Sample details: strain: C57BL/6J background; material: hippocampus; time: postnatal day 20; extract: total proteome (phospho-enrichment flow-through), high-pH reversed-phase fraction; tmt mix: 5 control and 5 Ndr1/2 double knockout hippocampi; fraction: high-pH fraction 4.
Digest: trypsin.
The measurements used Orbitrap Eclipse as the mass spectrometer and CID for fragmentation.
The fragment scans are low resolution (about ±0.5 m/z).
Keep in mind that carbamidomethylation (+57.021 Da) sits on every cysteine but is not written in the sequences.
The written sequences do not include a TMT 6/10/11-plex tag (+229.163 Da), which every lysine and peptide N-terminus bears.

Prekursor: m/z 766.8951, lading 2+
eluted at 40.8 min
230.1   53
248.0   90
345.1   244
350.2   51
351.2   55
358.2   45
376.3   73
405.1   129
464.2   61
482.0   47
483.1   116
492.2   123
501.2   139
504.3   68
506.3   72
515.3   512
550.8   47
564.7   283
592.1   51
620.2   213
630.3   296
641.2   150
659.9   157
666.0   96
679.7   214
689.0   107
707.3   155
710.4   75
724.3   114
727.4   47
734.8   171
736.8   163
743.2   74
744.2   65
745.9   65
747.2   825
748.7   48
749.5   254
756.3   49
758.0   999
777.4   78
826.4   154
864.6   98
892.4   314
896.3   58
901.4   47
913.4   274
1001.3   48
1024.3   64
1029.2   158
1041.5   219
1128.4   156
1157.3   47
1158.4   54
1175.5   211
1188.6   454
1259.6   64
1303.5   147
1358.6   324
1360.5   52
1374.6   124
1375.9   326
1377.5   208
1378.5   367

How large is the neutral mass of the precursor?
1531.776 Da, which is the difference m/z − 1.00728 multiplied by 2.

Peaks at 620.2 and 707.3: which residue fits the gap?
The residue mass of serine (S) is 87.0, which matches the gap of 87.1.

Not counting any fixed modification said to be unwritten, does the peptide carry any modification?
Negative.

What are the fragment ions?
405.1 y3 +MVR, 504.3 y4 +V, 641.2 y5 +H, 826.4 y7 +GQ, 913.4 y8 +S, 1041.5 y9 +Q, 1188.6 y10 +F, 345.1 b1 +D, 492.2 b2 +F, 620.2 b3 +Q, 707.3 b4 +S, 892.4 b6 +GQ, 515.3 b7(2+) +H, 1128.4 b8 +V, 564.7 b8(2+), 1259.6 b9 +M, 630.3 b9(2+), 1358.6 b10 +V, 679.7 b10(2+), 1024.3 y9-NH3, 747.2 b5-NH3, 464.2 a2, 758.0 parent-H2O(2+)

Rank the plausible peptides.
DFQSGQHVMVR (99%)